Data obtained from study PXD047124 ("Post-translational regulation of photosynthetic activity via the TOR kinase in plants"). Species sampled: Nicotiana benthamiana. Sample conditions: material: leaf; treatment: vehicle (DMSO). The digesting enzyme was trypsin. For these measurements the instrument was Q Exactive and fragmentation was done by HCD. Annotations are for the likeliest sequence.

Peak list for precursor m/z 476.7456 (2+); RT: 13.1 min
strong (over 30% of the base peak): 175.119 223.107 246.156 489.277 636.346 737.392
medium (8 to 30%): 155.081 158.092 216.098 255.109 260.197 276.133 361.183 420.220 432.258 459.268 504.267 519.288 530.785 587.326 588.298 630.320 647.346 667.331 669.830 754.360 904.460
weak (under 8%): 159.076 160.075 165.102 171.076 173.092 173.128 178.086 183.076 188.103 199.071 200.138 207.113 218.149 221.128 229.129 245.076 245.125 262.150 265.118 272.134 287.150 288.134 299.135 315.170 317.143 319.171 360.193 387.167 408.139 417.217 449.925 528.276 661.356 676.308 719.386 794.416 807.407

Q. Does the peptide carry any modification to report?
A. No, there is none to report.

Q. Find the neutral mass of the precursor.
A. The calculation (m/z − 1.00728) × 2 returns 951.477 Da.

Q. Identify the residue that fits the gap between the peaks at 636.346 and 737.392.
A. Measured gap 101.046 versus residue mass 101.048: a match to threonine (T).

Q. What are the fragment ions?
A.
- 175.119: y1
- 262.150: y2
- 432.258: y4
- 489.277: y5
- 636.346: y6
- 737.392: y7
- 216.098: b2
- 317.143: b3
- 158.092: y1-NH3
- 245.125: y2-NH3
- 719.386: y7-H2O
- 360.193: y7-H2O(2+)
- 417.217: y8-H2O(2+)
- 199.071: b2-NH3
- 299.135: b3-H2O
- 188.103: a2
- 276.133: int(FGA)

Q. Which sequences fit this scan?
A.
1. TNTFGAVSR - 99%

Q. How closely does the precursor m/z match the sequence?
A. We calculate m/z 476.7460, so the error is -0.8 ppm.

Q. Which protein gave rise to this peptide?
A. asparagine--tRNA ligase (LOC104239365, A0A1U7XZ96, Nicotiana sylvestris), residues 224 to 232; it is shared, with other genes numbering 1.

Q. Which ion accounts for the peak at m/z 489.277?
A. The peak at m/z 489.277 is assigned to y5, which represents the last 5 residues (GAVSR), charge 1+.

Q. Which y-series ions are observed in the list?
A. y1, y2, y4, y5, y6 and y7.